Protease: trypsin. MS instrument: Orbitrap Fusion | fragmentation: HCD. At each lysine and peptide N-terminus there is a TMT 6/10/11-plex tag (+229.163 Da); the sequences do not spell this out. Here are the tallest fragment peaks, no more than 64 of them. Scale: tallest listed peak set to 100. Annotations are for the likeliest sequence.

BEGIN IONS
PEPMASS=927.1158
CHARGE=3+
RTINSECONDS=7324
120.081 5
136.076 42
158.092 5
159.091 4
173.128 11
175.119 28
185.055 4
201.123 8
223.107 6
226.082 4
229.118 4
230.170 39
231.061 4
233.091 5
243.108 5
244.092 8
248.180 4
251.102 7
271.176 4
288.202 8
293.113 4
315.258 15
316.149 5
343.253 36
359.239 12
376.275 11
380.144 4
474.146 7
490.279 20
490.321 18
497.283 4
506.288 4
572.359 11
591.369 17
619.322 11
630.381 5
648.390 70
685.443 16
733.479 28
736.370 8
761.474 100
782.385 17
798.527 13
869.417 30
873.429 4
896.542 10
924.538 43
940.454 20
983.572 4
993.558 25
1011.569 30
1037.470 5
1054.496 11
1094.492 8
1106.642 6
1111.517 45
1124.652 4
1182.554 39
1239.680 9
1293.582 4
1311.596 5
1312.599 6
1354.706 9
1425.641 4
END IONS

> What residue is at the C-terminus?
Residue: arginine (R).

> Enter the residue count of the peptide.
23 amino acid residues.

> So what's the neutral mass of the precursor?
Neutral mass = 3 × (m/z − 1.00728) = 2778.326 Da.

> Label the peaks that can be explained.
175.119 -> y1+, 288.202 -> y2+, 359.239 -> y3+, 490.279 -> y4+, 619.322 -> y5+, 782.385 -> y6+, 869.417 -> y7+, 940.454 -> y8+, 1054.496 -> y9+, 1111.517 -> y10+, 1182.554 -> y11+, 1311.596 -> y12+, 1425.641 -> y13+, 343.253 -> b1+, 490.321 -> b2+, 591.369 -> b3+, 648.390 -> b4+, 761.474 -> b5+, 924.538 -> b6+, 1011.569 -> b7+, 1124.652 -> b8+, 1239.680 -> b9+, 1354.706 -> b10+, 158.092 -> y1-NH3+, 271.176 -> y2-NH3+, 1037.470 -> y9-NH3+, 1094.492 -> y10-NH3+, 1293.582 -> y12-H2O+, 630.381 -> b4-H2O+, 993.558 -> b7-H2O+, 1106.642 -> b8-H2O+, 315.258 -> a1+, 733.479 -> a5+, 896.542 -> a6+, 983.572 -> a7+, 173.128 -> internal-SL-CO, 201.123 -> internal-SL, 223.107 -> internal-YS-CO, 226.082 -> internal-NE-H2O, 229.118 -> internal-LD, 231.061 -> internal-DD, 233.091 -> internal-YS-H2O, 243.108 -> internal-AGN, 244.092 -> internal-NE, 251.102 -> internal-YS, 293.113 -> internal-YE, 316.149 -> internal-SLD, 380.144 -> internal-SYE, 474.146 -> internal-DDNE, 120.081 -> imm(F), 136.076 -> imm(Y), 230.170 -> tag ion, 1312.599 -> y12+ M+1

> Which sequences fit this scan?
IFTGLYSLDDNEAGNASYEMALR 0.99

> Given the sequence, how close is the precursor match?
The error is -4.2 ppm, given a calculated m/z of 927.1197.